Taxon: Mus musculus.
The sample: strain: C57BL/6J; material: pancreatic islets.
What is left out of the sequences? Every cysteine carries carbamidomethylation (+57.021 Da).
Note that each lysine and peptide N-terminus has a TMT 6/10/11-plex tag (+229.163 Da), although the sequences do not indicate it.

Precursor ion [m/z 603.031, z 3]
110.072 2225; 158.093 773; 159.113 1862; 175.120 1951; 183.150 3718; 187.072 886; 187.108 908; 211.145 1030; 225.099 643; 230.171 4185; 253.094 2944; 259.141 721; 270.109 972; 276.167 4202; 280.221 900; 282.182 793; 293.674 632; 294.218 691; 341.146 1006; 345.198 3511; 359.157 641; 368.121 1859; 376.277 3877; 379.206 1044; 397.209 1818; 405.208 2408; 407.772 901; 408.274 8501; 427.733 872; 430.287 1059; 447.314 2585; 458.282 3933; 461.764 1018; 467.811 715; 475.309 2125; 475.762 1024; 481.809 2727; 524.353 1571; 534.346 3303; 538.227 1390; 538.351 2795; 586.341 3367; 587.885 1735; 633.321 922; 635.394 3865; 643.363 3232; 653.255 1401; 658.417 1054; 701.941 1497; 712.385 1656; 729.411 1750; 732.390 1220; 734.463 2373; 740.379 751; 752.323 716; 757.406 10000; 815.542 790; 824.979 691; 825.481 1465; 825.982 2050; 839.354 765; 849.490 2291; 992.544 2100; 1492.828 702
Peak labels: 158.093 is y1-NH3 | 175.120 is y1 | 230.171 is intact tag | 259.141 is y2-NH3 | 276.167 is y2 | 294.218 is b1++ | 405.208 is y3 | 408.274 is b3++ | 481.809 is b4++ | 538.351 is b5++ | 587.885 is b6++ | 633.321 is y5 | 701.941 is b8++ | 732.390 is y6 | 815.542 is b3 | 992.544 is y8
Shortlist:
1. KLDFIVLN(deam)ETR (secure)
Chemical formula: C77[13C]8H141N17[15N]2O23; Monoisotopic mass: 1806.0657 Da; Explained intensity: 29%; Cleavages seen: 8 of 10; Observed mass: 1806.071 Da; Order taken from the database: L2-D3, L7-N8